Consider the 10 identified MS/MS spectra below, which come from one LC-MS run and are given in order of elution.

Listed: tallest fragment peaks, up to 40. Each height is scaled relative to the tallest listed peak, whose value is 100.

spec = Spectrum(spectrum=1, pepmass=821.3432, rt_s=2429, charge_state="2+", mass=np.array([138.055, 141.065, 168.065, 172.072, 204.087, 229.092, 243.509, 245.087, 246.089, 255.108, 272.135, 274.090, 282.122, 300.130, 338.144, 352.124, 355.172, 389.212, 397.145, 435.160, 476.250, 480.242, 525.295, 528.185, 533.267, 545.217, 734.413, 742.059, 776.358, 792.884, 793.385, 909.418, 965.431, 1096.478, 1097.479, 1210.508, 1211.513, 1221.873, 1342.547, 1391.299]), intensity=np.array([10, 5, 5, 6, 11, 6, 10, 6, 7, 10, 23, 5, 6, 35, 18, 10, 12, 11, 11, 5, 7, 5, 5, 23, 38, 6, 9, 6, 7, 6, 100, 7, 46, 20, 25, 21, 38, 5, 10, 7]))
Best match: GGGGAMNMGDPYGSGGQK via the M+1 peak
ID confidence: very likely
Peaks accounted for:
y4 389.21
y5 +S 476.25
y6 +G 533.27
y8 +PY 793.39
y10 +GD 965.43
y11 +M 1096.48
y12 +N 1210.51
b3 +GGG 172.07
b4 +G 229.09
b5 +A 300.13
b7 +MN 545.22
y8-NH3 776.36
b5-H2O 282.12
b7-NH3 528.19
a5 272.14
internal MN 246.09
y11 M+1 1097.48
y12 M+1 1211.51

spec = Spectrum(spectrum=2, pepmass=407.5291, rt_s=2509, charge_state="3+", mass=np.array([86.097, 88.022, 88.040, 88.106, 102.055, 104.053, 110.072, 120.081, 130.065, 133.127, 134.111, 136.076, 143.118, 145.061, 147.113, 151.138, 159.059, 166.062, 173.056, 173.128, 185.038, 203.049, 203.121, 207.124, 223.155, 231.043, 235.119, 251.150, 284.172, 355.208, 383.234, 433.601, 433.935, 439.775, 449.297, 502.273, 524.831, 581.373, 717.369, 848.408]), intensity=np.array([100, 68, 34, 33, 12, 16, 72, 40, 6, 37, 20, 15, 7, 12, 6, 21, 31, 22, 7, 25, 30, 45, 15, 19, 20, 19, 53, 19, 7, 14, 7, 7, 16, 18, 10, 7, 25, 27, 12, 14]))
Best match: DGTVMNTFAHK
ID confidence: near certain
Peaks accounted for:
y1 +K 147.11
y2 +H 284.17
y3 +A 355.21
y4 +F 502.27
y6 +NT 717.37
y7 +M 848.41
b2 +DG 173.06
a1 88.04
a2 145.06
imm. M 104.05
imm. H 110.07
imm. F 120.08

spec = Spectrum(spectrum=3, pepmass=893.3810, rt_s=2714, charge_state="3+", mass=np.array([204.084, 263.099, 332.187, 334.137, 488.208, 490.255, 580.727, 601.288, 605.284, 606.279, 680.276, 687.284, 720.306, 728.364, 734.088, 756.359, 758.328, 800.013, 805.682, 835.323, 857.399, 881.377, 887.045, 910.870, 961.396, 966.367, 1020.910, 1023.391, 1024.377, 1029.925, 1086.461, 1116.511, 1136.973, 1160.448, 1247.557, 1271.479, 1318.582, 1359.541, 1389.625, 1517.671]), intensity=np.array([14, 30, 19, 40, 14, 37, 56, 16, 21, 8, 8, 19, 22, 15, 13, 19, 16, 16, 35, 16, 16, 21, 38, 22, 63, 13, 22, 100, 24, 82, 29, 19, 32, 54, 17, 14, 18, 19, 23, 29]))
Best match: FDAATLHTSTAMAAQHGMDDDGTGQK via the M+1 peak
ID confidence: very likely
Peaks accounted for:
y3 +GQK 332.19
y5 +GT 490.26
y6 +D 605.28
y7 +D 720.31
y8 +D 835.32
y9 +M 966.37
y10 +G 1023.39
y11 +H 1160.45
y11++ 580.73
y13 +AQ 1359.54
y13++ 680.28
y18++ 910.87
y19++ +T 961.40
y20++ +H 1029.93
y21++ +L 1086.46
y22++ +T 1136.97
y24+++ +AA 805.68
b2 +FD 263.10
b3 +A 334.14
b7 756.36
b8 +T 857.40
b11 +STA 1116.51
b12 +M 1247.56
b13 +A 1318.58
b14 +A 1389.63
b15 +Q 1517.67
y12-NH3 1271.48
y20-H2O++ 1020.91
b5-H2O 488.21
b6-H2O 601.29
a7 728.36
precursor-H2O+++ 887.05

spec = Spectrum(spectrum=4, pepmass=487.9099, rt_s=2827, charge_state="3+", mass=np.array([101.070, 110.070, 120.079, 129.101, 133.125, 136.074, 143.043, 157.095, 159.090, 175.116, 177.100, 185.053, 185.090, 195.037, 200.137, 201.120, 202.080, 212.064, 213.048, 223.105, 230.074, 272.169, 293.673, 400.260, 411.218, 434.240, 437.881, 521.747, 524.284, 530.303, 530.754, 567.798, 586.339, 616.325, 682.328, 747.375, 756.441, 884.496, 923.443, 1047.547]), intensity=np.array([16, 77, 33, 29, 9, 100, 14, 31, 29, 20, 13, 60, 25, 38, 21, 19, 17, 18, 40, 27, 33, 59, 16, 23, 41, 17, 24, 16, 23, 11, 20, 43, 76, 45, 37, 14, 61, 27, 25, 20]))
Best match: DNPSYQGIWKPR via the M+1 peak
ID confidence: very likely
Peaks accounted for:
y1 +R 175.12
y2 +P 272.17
y3 +K 400.26
y4 +W 586.34
y4++ 293.67
y6 +GI 756.44
y7 +Q 884.50
y8++ +Y 524.28
y9++ +S 567.80
y10++ +P 616.33
y10+++ 411.22
b2 +DN 230.07
y7-NH3++ 434.24
b2-H2O 212.06
b2-NH3 213.05
a2 202.08
internal PS-CO 157.10
internal PS 185.09
imm. Q 101.07
imm. Y 136.07
imm. W 159.09

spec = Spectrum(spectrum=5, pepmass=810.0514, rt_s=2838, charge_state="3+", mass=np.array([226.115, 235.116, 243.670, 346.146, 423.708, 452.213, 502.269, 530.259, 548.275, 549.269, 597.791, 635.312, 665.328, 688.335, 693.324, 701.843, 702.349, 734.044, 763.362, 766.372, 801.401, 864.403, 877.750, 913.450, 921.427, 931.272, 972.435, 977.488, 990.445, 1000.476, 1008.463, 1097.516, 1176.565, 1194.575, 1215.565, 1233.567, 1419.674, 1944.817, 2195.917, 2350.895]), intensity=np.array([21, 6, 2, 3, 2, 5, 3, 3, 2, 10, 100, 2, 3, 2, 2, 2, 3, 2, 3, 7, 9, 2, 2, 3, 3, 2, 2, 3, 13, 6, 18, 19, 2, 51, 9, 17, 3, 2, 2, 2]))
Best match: HPEALSAGTGSPQPPSFTYAQQR via the M+1 peak
ID confidence: very likely
Peaks accounted for:
y4 502.27
y5 +Y 665.33
y6 +T 766.37
y7 +F 913.45
y8 +S 1000.48
y9 +P 1097.52
y9++ 549.27
y10 +P 1194.58
y10++ 597.79
y12 +PQ 1419.67
b2 +HP 235.12
b5 +EAL 548.28
b6 +S 635.31
b8 +AG 763.36
b9 +T 864.40
b10 +G 921.43
b11 +S 1008.46
b13 +PQ 1233.57
y10-H2O 1176.57
y12-NH3++ 701.84
b3-H2O 346.15
b5-H2O 530.26
b7-H2O 688.34
b9-H2O++ 423.71
b10-H2O++ 452.21
b11-H2O 990.45
b13-H2O 1215.57
internal PQ 226.12
y12-NH3++ M+1 702.35

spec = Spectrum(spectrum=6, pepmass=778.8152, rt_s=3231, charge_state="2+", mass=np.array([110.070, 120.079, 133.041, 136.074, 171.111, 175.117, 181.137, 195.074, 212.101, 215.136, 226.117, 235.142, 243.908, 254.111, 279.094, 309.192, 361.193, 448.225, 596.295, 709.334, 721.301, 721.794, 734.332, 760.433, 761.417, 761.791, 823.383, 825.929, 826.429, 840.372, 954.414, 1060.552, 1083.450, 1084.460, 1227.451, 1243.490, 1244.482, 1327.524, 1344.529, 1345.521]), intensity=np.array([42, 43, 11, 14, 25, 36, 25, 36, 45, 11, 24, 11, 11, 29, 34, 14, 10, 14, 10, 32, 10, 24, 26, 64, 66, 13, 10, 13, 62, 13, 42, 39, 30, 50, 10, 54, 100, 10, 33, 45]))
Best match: NPTC[+57.0215]ENMNFSWR via the M+1 peak
ID confidence: very likely
Peaks accounted for:
y1 +R 175.12
y2 +W 361.19
y3 +S 448.23
y5 +NF 709.33
y6 +M 840.37
y7 +N 954.41
y8 +E 1083.45
y9 +C[+57.0215] 1243.49
y10 +T 1344.53
y11++ +P 721.30
b2 +NP 212.10
b2-NH3 195.07
imm. F 120.08
imm. C(cam) 133.04
y8 M+1 1084.46
y10 M+1 1345.52

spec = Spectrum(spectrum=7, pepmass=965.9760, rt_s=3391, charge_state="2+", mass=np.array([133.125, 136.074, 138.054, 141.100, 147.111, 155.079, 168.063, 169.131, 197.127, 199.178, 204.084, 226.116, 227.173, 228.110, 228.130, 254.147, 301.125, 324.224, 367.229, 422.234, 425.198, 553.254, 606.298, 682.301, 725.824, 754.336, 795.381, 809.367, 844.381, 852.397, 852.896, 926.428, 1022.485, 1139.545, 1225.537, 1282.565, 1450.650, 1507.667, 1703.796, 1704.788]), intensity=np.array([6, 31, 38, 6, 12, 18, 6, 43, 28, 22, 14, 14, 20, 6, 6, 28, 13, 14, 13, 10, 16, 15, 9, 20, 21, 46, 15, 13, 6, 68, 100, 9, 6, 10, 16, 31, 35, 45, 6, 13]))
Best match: ILPVGPAGGNQMLEQYDK via the M+1 peak
ID confidence: very likely
Peaks accounted for:
y1 +K 147.11
y3 +YD 425.20
y4 +Q 553.25
y5 +E 682.30
y6 +L 795.38
y7 +M 926.43
y10 +GNQ 1225.54
y11 +G 1282.57
y13 +PA 1450.65
y13++ 725.82
y14 +G 1507.67
y14++ 754.34
y16 +PV 1703.80
y16++ 852.40
b2 +IL 227.17
b3 +P 324.22
a2 199.18
internal GP 155.08
internal PV-CO 169.13
internal PV 197.13
internal GPA 226.12
internal PVG 254.15
internal LPVG 367.23
internal PVGPA 422.23
imm. Y 136.07
y16++ M+1 852.90
y16 M+1 1704.79

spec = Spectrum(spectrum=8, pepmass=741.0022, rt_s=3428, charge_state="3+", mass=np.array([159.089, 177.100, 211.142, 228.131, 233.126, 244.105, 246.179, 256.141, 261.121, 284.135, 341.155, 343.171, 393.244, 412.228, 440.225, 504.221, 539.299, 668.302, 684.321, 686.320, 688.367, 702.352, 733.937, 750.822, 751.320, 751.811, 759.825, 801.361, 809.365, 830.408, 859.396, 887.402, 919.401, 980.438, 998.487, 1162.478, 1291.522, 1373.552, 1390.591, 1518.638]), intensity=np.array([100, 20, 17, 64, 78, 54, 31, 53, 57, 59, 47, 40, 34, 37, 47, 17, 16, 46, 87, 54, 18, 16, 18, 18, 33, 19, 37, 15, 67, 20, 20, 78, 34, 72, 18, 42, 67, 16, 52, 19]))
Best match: YPWGVVQVENENHC[+57.0215]DFVK via the M+1 peak
ID confidence: very likely
Peaks accounted for:
y2 +VK 246.18
y3 +F 393.24
y5 +C[+57.0215]D 668.30
y7 +NH 919.40
y9 +NE 1162.48
y10 +E 1291.52
y11 +V 1390.59
y12 +Q 1518.64
y12++ 759.83
y13++ +V 809.37
y15++ +GV 887.40
y16++ +W 980.44
y17+++ +P 686.32
b2 +YP 261.12
b4 +WG 504.22
b6 +VV 702.35
b7 +Q 830.41
y11-NH3 1373.55
y12-H2O++ 750.82
y12-NH3++ 751.32
a2 233.13
internal VQ 228.13
internal WG 244.11
internal PW-CO 256.14
internal PW 284.14
internal PWG 341.16
internal WGV 343.17
internal PWGV 440.23
imm. W 159.09

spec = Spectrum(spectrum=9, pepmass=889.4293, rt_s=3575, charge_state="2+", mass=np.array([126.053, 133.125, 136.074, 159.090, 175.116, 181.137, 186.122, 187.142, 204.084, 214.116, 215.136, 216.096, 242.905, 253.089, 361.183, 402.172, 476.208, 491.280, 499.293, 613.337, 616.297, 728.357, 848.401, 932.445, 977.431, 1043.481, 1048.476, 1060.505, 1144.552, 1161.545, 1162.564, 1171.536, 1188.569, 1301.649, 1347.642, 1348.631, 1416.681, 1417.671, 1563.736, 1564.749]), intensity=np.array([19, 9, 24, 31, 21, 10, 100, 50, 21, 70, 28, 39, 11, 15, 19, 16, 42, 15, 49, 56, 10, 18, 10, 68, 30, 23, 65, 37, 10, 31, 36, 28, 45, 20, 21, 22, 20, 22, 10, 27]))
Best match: NVFDIQQGFDNPQVR via the M+1 peak
ID confidence: very likely
Peaks accounted for:
y1 +R 175.12
y4 +PQV 499.29
y5 +N 613.34
y6 +D 728.36
y8 +GF 932.45
y9 +Q 1060.51
y10 +Q 1188.57
y11 +I 1301.65
y12 +D 1416.68
y13 +F 1563.74
b2 +NV 214.12
b3 +F 361.18
b4 +D 476.21
y9-NH3 1043.48
y10-NH3 1171.54
a2 186.12
y13 M+1 1564.75

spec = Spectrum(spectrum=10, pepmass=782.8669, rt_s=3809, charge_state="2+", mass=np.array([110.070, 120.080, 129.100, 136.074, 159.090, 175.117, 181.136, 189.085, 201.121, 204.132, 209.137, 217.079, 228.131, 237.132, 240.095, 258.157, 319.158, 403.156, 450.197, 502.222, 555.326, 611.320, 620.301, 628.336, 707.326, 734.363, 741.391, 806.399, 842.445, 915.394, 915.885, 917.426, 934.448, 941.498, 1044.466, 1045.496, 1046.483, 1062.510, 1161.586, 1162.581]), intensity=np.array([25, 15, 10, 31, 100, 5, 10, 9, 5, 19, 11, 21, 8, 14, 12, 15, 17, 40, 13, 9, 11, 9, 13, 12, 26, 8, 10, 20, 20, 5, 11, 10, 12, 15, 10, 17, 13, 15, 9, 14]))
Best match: SEWVQQVSGLMDGK via the M+1 peak
ID confidence: very likely
Peaks accounted for:
y2 +GK 204.13
y3 +D 319.16
y4 +M 450.20
y6 +GL 620.30
y7 +S 707.33
y8 +V 806.40
y9 +Q 934.45
y10 +Q 1062.51
y11 +V 1161.59
b2 +SE 217.08
b3 +W 403.16
b4 +V 502.22
y1-H2O 129.10
y9-NH3 917.43
y10-NH3 1045.50
a2 189.09
internal VQ 228.13
imm. W 159.09
y11 M+1 1162.58

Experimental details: Derived from Homo sapiens. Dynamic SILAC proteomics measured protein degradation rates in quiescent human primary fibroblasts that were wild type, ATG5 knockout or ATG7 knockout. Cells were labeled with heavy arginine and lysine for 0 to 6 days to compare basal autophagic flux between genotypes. Recorded for this sample: strain: HCA2-hTert; material: primary fibroblasts; genotype: wild type; treatment: heavy SILAC labeling (13C6 Arg, 13C6 Lys); time: 4 days of labeling; medium: SILAC MEM with 15% dialyzed FBS; setting: confluent quiescent culture; fraction: 5. The experiment used HCD for fragmentation.